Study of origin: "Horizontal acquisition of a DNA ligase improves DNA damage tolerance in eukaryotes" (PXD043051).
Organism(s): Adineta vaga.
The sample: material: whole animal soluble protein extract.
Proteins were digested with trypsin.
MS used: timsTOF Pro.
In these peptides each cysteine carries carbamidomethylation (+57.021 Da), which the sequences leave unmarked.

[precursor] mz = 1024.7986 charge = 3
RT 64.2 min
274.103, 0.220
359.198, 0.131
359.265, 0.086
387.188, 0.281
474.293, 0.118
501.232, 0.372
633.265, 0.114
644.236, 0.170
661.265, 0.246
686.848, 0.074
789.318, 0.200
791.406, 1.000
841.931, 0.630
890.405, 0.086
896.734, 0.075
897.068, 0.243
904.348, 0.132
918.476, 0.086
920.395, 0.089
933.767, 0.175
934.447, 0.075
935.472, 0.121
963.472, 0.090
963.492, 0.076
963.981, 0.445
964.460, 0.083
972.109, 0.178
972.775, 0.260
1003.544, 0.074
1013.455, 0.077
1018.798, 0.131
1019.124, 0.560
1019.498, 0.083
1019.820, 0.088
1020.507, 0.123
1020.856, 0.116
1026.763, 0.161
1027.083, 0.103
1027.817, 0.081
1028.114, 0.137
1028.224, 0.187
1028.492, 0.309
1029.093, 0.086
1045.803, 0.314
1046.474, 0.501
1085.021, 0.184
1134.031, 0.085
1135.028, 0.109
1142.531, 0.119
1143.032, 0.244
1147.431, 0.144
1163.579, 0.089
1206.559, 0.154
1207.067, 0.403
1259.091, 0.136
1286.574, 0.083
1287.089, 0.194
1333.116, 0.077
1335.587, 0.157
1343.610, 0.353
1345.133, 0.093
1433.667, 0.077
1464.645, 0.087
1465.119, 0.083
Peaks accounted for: b3 = 274.103, y3 = 359.265, b4 = 387.188, y4 = 474.293, b5 = 501.232, a6 = 633.265, b6-17 = 644.236, b6 = 661.265, b7 = 789.318, y15^2 = 791.406, y16^2 = 841.931, b8 = 904.348, y8 = 918.476, y25^3 = 933.767, y18^2 = 963.472, y26^3 = 972.109, precursor-18^3 = 1018.798, precursor-17^3 = 1019.124, y19-17^2 = 1019.498, y20^2 = 1085.021, y21-17^2 = 1134.031, y21^2 = 1142.531, y21^2 isotope = 1143.032, b10 = 1147.431, y11 = 1163.579, y22^2 = 1206.559, y22^2 isotope = 1207.067, y23^2 = 1286.574, y24^2 = 1343.610
Peptide matches:
* SADINCQDNEGWTPLHAASSCGNLDIVK 60%
* SADINCQDNEGWTPLHAASSCGNIDIVK 30%
The I/L forms fit the peaks equally well.
Measured neutral mass: 3071.374 Da